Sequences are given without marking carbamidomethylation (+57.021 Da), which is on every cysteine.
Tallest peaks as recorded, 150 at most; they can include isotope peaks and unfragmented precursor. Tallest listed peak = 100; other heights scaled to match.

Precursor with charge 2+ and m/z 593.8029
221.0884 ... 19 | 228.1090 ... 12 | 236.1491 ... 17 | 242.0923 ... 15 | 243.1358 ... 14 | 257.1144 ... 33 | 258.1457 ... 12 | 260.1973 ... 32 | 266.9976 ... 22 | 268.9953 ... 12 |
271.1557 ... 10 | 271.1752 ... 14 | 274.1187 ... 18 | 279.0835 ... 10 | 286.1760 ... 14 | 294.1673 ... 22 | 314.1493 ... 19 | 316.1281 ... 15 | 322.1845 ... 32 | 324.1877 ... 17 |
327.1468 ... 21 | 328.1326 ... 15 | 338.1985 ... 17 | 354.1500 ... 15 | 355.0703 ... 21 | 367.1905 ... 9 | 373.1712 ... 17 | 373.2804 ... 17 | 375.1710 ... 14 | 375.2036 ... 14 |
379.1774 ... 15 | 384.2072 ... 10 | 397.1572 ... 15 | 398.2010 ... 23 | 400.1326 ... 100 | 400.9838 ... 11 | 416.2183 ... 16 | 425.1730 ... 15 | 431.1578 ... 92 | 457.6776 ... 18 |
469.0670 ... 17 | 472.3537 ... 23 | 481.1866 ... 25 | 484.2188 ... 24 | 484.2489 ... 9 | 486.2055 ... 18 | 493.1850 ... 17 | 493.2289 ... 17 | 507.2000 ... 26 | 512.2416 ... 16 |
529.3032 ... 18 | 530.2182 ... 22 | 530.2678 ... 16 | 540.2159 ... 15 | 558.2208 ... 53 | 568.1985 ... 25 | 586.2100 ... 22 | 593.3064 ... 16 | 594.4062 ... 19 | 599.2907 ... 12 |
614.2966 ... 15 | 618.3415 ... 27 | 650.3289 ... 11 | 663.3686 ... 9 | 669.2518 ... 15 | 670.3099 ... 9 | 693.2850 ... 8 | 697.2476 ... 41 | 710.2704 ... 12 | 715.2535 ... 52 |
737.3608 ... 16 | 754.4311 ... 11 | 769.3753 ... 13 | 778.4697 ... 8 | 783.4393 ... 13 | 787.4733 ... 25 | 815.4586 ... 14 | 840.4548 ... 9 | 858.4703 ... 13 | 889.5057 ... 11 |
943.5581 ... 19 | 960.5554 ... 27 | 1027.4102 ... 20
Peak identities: 257.1144 a2, 260.1973 y2, 373.2804 y3, 400.1326 b3, 431.1578 int(EDW), 472.3537 y4, 558.2208 a4, 568.1985 b4-H2O, 586.2100 b4, 697.2476 b5-H2O, 715.2535 b5, 787.4733 y6
Candidate peptides:
* (+26)-EEDWEVLLK: highly likely
Modified residues: an acetaldehyde adduct on the N-terminus
Monoisotopic mass: 1185.5918 Da
Share of listed intensity explained: 32%
Backbone bonds with an ion: 5 of 8
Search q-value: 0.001

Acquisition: Taxonomy: Arabidopsis thaliana. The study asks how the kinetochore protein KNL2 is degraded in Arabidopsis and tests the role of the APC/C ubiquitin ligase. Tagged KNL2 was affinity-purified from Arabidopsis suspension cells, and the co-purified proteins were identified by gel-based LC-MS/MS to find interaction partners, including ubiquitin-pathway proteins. Sample conditions: extract: IgG bead affinity purification, in-gel tryptic digest. The digesting enzyme was trypsin. Analysis was carried out on maXis.